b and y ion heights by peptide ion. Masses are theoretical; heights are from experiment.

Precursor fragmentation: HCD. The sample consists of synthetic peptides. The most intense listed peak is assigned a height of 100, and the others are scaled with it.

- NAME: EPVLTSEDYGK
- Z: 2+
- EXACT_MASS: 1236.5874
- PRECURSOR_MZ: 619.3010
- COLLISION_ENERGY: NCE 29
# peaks
147.11:5% y1
204.13:10% y2
227.10:3% b2
367.20:19% y3
439.26:2% b4
456.72:3% y8^2
482.22:8% y4
506.25:1% y9^2
554.78:7% y10^2
611.27:8% y5
698.30:61% y6
799.35:100% y7
912.43:44% y8
1011.50:19% y9

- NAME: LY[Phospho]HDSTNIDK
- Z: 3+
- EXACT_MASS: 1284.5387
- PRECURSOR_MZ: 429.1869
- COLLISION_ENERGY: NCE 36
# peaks
147.11:88% y1
247.59:21% b3^2
262.14:100% y2
305.11:18% b4^2
348.62:14% b5^2
357.12:5% b2
375.22:25% y3
489.27:22% y4
494.18:50% b3
586.73:4% y9^2
590.31:11% y5
609.21:48% b4
696.24:9% b5
792.37:5% y7
911.33:14% b7

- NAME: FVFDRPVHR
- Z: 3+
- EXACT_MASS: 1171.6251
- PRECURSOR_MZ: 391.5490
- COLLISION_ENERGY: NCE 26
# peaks
175.12:4% y1
247.14:4% b2
332.70:7% y5^2
390.22:3% y6^2
463.75:100% y7^2
508.30:3% y4
513.29:26% y8^2

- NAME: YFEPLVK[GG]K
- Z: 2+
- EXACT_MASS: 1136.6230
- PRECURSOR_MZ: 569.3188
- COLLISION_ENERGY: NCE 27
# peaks
147.11:2% y1
311.14:46% b2
349.73:11% y5^2
389.25:11% y2
414.25:1% y6^2
440.18:16% b3
487.79:2% y7^2
488.32:7% y3
601.40:4% y4
698.46:100% y5
827.50:38% y6
974.57:9% y7

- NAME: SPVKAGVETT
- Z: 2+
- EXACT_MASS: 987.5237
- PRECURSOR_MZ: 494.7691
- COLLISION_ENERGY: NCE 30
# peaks
120.07:72% y1
185.09:44% b2
221.11:72% y2
284.16:17% b3
384.72:19% b8^2
451.25:36% y9^2
483.29:14% b5
639.38:47% b7
705.38:31% y7
768.43:100% b8
804.45:28% y8
869.47:39% b9

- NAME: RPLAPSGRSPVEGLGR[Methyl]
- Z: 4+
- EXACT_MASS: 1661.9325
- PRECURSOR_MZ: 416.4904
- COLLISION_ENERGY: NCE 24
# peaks
180.12:1% y3^2
189.13:4% y1
219.64:2% b4^2
246.16:20% y2
254.16:9% b2
359.24:7% y3
367.25:37% b3
409.23:73% y12^3
416.26:100% y4
418.25:1% b8^2
438.28:70% b4
461.76:8% b9^2
510.29:1% b10^2
521.29:18% y10^2
545.30:32% y5
559.83:45% b11^2
564.81:47% y11^2
613.34:61% y12^2
624.35:12% b12^2
648.85:1% y13^2
652.86:16% b13^2

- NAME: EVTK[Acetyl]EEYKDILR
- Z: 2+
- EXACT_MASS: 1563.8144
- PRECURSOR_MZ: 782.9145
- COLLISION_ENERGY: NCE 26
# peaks
175.12:14% y1
229.12:10% b2
288.20:7% y2
330.17:1% b3
401.29:23% y3
500.27:2% b4
516.31:13% y4
533.28:1% y8^2
618.34:30% y9^2
629.31:5% b5
644.41:14% y5
668.86:100% y10^2
718.39:15% y11^2
758.36:4% b6
807.47:22% y6
921.42:1% b7
936.51:30% y7
1049.52:1% b8
1065.56:40% y8
1164.54:15% b9
1235.66:13% y9
1277.63:4% b10
1336.71:19% y10
1390.71:5% b11